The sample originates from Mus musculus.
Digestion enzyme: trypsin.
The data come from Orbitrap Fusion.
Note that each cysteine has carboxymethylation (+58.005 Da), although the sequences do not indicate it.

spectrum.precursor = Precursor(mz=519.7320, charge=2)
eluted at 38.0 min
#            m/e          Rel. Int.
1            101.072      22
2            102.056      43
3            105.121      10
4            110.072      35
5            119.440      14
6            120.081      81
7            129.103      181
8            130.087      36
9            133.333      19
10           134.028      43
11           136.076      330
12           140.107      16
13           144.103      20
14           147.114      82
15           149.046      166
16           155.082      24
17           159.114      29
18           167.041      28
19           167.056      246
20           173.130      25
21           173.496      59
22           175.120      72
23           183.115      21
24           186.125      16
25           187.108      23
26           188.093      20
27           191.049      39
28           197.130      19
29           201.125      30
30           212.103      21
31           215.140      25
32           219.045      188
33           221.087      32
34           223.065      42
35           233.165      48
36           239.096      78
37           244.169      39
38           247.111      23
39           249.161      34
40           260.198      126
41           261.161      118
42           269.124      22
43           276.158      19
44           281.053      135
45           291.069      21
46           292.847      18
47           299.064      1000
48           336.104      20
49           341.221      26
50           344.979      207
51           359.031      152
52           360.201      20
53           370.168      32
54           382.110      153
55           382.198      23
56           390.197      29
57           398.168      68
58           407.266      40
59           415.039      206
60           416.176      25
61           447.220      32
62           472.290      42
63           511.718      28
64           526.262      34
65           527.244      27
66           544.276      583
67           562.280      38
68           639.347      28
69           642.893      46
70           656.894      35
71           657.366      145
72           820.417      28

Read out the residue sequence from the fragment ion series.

Precursor neutral mass is 1037.449 Da (m/z 519.7320, charge state 2+).

The y ions, taken from the C-terminus, build up from water plus a proton (19.018):
y1 147.114: +128.096 = K
y2 276.158: +129.044 = E
y3 390.197: +114.039 = N
y4 447.220: +57.023 = G
y5 544.276: +97.056 = P
y6 657.366: +113.090 = L/I
y7 820.417: +163.051 = Y
Intact peptide (MH+) less the final y ion: 218.04 = a gap consistent with C(+58.01) + G

b fragments, read from the N-terminus, starting with one proton (1.007):
b2 219.045: +218.038 = a gap consistent with C(+58.01) + G
b3 382.110: +163.065 = Y

Partial sequence: [gap 218.038]YLPGNEK. L = Leu or Ile.

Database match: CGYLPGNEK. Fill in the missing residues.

218.038: C(+58.01)G, 218.036 by calculation
Calculated mass 1037.449 Da; observed 1037.449 Da.

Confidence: secure, 99%
Matched peaks:
544.276 y5
136.076 imm Y
219.045 b2
129.103 y1-H2O
382.110 b3
657.366 y6
147.114 y1
398.168 int(PGNE)
134.028 a1
102.056 imm E
191.049 a2
130.087 y1-NH3
526.262 y5-H2O
447.220 y4
390.197 y3
639.347 y6-H2O
820.417 y7
527.244 y5-NH3
269.124 int(PGN)
276.158 y2